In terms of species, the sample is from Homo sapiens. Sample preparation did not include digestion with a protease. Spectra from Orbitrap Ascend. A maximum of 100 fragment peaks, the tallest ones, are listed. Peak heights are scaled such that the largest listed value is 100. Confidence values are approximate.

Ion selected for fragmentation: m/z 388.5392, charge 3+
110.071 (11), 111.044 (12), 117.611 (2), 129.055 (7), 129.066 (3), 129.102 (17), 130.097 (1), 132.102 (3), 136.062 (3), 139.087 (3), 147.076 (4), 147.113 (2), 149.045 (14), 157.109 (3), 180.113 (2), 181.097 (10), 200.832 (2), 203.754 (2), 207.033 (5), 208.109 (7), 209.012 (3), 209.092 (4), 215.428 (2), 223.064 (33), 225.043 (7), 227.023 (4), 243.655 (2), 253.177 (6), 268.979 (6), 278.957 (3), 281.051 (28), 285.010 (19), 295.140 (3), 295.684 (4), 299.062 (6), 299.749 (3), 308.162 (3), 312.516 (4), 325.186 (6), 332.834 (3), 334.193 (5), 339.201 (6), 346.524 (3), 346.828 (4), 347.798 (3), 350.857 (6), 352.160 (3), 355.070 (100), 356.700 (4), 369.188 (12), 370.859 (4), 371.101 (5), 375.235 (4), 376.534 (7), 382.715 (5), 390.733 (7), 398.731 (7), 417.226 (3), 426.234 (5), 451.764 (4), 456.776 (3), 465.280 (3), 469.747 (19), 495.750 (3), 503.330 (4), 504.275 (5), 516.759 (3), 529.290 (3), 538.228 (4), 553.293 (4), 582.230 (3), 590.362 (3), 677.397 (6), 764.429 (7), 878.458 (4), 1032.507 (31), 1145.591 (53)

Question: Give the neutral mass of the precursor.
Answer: Neutral mass: 1162.596 Da; formula: (m/z − 1.00728) × 3.

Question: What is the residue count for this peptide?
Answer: The peptide has 11 residues.

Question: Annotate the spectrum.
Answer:
- 1032.507: b10
- 469.747: y9(2+)
- 764.429: y7
- 208.109: b2-H2O
- 677.397: y6
- 339.201: y6(2+)
- 382.715: y7(2+)
- 426.234: y8(2+)
- 209.092: b2-NH3
- 375.235: y3
- 503.330: y4
- 295.684: y5(2+)
- 516.759: b10(2+)
- 590.362: y5
- 295.140: b3-H2O
- 417.226: y8-H2O(2+)
- 132.102: y1
- 243.655: y4-NH3(2+)

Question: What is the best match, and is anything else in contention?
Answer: QPSSSSSKRSL
Conf.: 99%